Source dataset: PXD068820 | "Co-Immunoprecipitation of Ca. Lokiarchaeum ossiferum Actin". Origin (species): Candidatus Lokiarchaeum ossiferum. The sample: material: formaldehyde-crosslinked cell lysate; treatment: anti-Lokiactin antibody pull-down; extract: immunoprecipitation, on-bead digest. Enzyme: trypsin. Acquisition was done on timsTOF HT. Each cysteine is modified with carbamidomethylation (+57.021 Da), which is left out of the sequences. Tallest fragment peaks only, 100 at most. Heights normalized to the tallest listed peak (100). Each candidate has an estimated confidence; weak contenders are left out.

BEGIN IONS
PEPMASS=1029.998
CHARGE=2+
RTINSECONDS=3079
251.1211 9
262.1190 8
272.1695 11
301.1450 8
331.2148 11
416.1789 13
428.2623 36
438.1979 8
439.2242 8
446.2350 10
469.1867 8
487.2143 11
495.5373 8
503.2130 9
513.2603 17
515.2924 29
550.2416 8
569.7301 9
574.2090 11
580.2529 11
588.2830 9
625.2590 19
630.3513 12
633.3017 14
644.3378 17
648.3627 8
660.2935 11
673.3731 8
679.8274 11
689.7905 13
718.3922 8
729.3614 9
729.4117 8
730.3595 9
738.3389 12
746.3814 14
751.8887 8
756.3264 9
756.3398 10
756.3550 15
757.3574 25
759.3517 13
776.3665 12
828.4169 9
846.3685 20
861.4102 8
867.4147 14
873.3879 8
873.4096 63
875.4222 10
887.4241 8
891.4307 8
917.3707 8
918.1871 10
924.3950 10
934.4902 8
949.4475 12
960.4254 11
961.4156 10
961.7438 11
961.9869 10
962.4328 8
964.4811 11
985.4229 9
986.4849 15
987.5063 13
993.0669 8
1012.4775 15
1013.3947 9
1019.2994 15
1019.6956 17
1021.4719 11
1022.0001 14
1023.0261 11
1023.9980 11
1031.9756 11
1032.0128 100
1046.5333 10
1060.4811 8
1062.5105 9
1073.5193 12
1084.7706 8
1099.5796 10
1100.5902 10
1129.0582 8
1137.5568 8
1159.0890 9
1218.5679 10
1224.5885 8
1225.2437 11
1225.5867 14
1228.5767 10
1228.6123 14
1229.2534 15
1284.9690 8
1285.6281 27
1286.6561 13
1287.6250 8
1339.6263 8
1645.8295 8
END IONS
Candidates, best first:
1) DAAASASSLGELLNDESPGVR (99%)
Modifications: none; Calculated mass: 2057.9865 Da; Bonds covered: 12 of 20; Source protein: TIR domain-containing protein (NEF87_000500, A0ABY6HL17); Organism: Candidatus Lokiarchaeum; Observed mass: 2057.981 Da
What each peak is: {"y3+": 331.21, "y4+": 428.26, "y5+": 515.29, "y6+": 644.34, "y7+": 759.35, "y8+": 873.41, "y9+": 986.48, "y10+": 1099.58, "y11+": 1228.61, "y12+": 1285.63, "b5+": 416.18, "b6+": 487.21, "b11+": 960.43, "b12+": 1073.52, "b9-H2O+": 756.36, "parent-NH3++": 1021.47, "y10+ 13C": 1100.59}